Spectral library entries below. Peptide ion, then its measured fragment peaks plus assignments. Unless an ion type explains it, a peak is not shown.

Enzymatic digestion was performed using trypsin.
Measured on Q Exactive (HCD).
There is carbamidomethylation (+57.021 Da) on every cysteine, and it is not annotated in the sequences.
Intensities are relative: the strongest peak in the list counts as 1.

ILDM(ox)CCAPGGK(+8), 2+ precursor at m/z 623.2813
```text
137.117/0.88 = y1-H2O
155.128/0.27 = y1
199.181/0.79 = a2
212.149/0.14 = y2
227.174/0.10 = b2
269.171/0.10 = y3
366.223/1.00 = y4
437.260/0.10 = y5
597.285/0.11 = y6
955.381/0.15 = y9-CH4SO
1019.374/0.29 = y9
```
Certainty: 99%

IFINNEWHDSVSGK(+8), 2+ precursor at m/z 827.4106
```text
110.072/0.17 = immonium H
120.082/0.66 = immonium F
137.117/0.30 = y1-H2O
155.128/0.14 = y1
212.147/0.15 = y2
233.166/0.98 = a2
261.160/1.00 = b2
299.182/0.51 = y3
485.283/0.10 = y5
737.361/0.45 = y7
923.454/0.16 = y8
1166.529/0.29 = y10
1280.566/0.16 = y11
1393.632/0.13 = y12
```
Certainty: 99%

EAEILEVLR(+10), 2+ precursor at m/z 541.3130
```text
102.056/0.64 = a1
173.092/0.54 = a2
183.077/0.32 = b2-H2O
185.127/0.60 = y1
199.181/0.33 = internal-IL-CO
201.087/0.13 = b2
215.138/0.07 = internal-EI-CO
227.176/0.11 = internal-IL
243.134/0.13 = internal-EI
298.211/0.26 = y2
312.120/0.15 = b3-H2O
330.130/0.09 = b3
397.280/0.26 = y3
526.323/0.65 = y4
639.406/1.00 = y5
752.483/0.31 = y6
881.530/0.21 = y7
```
Certainty: 99%

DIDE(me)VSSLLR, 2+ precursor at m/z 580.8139
```text
175.120/0.15 = y1
201.124/1.00 = a2
229.119/0.19 = b2
231.098/0.11 = internal-DE(me)-CO
259.093/0.11 = internal-DE(me)
271.177/0.03 = y2-NH3
288.203/0.02 = y2
344.147/0.15 = b3
487.202/0.02 = b4
488.322/0.03 = y4
575.352/0.33 = y5
674.422/0.25 = y6
817.471/0.12 = y7
932.506/0.41 = y8
```
Certainty: 90%

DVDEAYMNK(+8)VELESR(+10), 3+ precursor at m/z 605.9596
```text
102.056/0.06 = immonium E
136.076/0.28 = immonium Y
173.093/0.22 = internal-EA-CO
185.129/0.12 = y1
187.108/1.00 = a2
201.087/0.03 = internal-EA
207.113/0.03 = internal-AY-CO
215.103/0.15 = b2
217.082/0.06 = internal-ES
235.108/0.03 = internal-AY
245.077/0.23 = internal-DE
272.159/0.15 = y2
316.114/0.17 = internal-DEA
330.132/0.03 = b3
514.287/0.07 = y4
562.292/0.07 = y9++
643.328/0.16 = y5
679.347/0.05 = y11++
742.400/0.15 = y6
801.384/0.15 = y13++
878.499/0.06 = y7
992.553/0.12 = y8
1123.576/0.07 = y9
```
Certainty: 99%